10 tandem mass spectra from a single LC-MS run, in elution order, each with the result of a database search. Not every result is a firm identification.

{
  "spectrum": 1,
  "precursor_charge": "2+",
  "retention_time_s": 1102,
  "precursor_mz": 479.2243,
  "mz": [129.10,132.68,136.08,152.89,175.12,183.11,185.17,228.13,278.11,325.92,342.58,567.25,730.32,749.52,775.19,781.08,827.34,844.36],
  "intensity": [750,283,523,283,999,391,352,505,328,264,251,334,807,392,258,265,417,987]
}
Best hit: INYNYDR (99%)
Explained intensity: 58%
Backbone bonds with an ion: 4 of 6
Fragment annotation:
y1 175.12
y4 567.25
y5 730.32
y6 844.36
b2 228.13
y6-NH3 827.34
int NY 278.11
immonium Y 136.08

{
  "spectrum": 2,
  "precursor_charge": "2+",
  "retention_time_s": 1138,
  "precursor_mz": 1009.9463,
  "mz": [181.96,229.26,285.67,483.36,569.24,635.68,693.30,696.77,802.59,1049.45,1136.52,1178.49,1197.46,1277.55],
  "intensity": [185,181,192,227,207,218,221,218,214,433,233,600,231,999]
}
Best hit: IENNDGVVENNQMNESGR (60%) / none of these (40%)
Fragment annotation:
y6 693.30
y9 1049.45
y10 1178.49
y11 1277.55

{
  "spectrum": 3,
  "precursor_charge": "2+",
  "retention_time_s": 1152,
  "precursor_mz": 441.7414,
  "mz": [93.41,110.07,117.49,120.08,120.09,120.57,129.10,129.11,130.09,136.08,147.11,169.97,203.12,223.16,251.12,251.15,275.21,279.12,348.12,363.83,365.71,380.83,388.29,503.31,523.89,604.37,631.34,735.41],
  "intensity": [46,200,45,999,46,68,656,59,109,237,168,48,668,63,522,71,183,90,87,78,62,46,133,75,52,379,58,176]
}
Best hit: FMTDIKK (99%)
Explained intensity: 65%
Backbone bonds with an ion: 5 of 6
Fragment annotation:
y1 147.11
y2 275.21
y3 388.29
y5 604.37
y6 735.41
b2 279.12
y1-H2O 129.10
y1-NH3 130.09
a2 251.12
int MTD 348.12
immonium F 120.08

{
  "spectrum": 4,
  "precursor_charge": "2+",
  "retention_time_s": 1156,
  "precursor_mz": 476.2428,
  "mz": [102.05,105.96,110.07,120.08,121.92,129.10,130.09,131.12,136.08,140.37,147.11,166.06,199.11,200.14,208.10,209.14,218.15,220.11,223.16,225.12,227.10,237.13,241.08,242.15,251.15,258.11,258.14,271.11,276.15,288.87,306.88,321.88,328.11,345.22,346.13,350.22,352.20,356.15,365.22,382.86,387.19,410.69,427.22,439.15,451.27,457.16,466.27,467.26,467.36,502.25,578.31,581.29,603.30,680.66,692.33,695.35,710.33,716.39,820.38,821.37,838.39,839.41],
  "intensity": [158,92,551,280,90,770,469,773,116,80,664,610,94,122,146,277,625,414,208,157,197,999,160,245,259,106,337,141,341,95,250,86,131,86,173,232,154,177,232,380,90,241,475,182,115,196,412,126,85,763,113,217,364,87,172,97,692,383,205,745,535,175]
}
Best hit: IQEDTFAK (99%)
Explained intensity: 40%
Backbone bonds with an ion: 7 of 7
Fragment annotation:
y1 147.11
y2 218.15
y3 365.22
y4 466.27
y5 581.29
y6 710.33
y7 838.39
b2 242.15
y1-H2O 129.10
y1-NH3 130.09
y2-H2O 200.14
y6-H2O 692.33
y7-H2O 820.38
y7-NH3 821.37
y7-H2O++ 410.69
b2-NH3 225.12
int EDT-H2O 328.11
int EDT 346.13
immonium E 102.05
immonium F 120.08
Likely co-fragmented peptide: VHLTPEEK, charge 2, m/z 476.76; its peaks: b2 237.13, y2 276.15, b3 350.22, b4 451.27, y4 502.25, y5 603.30

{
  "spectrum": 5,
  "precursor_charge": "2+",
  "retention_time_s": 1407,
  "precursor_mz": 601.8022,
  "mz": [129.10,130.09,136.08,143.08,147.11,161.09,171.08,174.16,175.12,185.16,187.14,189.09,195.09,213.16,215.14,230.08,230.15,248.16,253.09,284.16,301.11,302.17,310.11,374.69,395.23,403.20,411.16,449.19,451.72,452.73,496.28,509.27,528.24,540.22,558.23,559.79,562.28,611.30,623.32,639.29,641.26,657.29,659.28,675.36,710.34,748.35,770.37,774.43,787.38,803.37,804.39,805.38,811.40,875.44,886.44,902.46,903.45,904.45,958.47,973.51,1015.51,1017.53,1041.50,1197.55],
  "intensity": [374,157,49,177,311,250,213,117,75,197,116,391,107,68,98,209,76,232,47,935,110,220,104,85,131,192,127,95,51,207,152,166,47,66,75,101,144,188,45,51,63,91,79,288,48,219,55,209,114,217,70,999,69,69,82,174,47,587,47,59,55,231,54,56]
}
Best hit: DNAQVLINC[Carbamidomethyl]R (90%)
Explained intensity: 12%
Backbone bonds with an ion: 7 of 9
Fragment annotation:
y1 175.12
y3 449.19
y4 562.28
y5 675.36
y6 774.43
b2 230.08
b3 301.11
b5 528.24
b4-H2O 411.16

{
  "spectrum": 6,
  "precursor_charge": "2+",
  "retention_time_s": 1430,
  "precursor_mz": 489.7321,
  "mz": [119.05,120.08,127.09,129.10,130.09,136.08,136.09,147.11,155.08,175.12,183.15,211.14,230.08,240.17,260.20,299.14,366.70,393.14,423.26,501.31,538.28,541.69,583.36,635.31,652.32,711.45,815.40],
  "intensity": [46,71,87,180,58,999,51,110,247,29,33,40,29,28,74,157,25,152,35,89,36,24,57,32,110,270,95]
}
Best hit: YYNDYLK (99%)
Explained intensity: 65%
Backbone bonds with an ion: 6 of 6
Fragment annotation:
y1 147.11
y2 260.20
y3 423.26
y4 538.28
y5 652.32
y6 815.40
y1-H2O 129.10
y1-NH3 130.09
y5-NH3 635.31
a2 299.14
int ND 230.08
int YND 393.14
immonium Y 136.08

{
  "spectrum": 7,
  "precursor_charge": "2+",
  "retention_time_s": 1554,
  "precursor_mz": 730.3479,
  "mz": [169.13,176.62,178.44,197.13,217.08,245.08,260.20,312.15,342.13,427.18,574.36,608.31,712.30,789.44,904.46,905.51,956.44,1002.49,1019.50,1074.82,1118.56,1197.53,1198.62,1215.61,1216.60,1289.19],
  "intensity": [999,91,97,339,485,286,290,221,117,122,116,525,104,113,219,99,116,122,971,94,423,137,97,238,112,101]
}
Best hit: DEPVDDNTSNILK (99%)
Explained intensity: 84%
Backbone bonds with an ion: 7 of 12
Fragment annotation:
y2 260.20
y5 574.36
y7 789.44
y8 904.46
y9 1019.50
y10 1118.56
y11 1215.61
y11++ 608.31
b2 245.08
b3 342.13
y9-NH3 1002.49
a2 217.08
int PV-CO 169.13
int PV 197.13
int PVD 312.15
int PVDD 427.18

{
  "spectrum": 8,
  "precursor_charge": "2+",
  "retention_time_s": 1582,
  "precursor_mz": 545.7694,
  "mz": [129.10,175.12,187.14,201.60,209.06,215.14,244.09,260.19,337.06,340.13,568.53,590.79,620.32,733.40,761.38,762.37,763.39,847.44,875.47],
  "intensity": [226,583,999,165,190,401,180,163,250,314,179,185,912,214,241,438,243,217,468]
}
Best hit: ENNISNLMR (99%)
Explained intensity: 37%
Backbone bonds with an ion: 4 of 8
Fragment annotation:
y1 175.12
y5 620.32
y6 733.40
y7 847.44
b2 244.09
b3-H2O 340.13

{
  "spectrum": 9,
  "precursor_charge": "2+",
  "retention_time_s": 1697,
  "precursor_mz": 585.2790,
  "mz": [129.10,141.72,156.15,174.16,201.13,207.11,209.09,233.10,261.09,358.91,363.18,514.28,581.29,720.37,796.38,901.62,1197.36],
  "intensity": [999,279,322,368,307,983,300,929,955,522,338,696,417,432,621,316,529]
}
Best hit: MELSQFATDK (90%)
Explained intensity: 46%
Backbone bonds with an ion: 4 of 9
Fragment annotation:
y3 363.18
y5 581.29
y7 796.38
b2 261.09
y1-H2O 129.10
a2 233.10

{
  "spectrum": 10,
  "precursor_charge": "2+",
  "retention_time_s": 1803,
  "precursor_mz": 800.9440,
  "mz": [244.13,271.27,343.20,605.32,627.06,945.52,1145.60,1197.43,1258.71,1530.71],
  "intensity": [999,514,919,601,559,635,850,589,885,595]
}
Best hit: DKVIGQEIITEEVK (90%)
Explained intensity: 60%
Backbone bonds with an ion: 4 of 13
Fragment annotation:
y5 605.32
y10 1145.60
y11 1258.71
b2 244.13
b3 343.20

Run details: The sample: organism: Plasmodium falciparum. The proteins were cleaved with trypsin. Precursors were fragmented using HCD.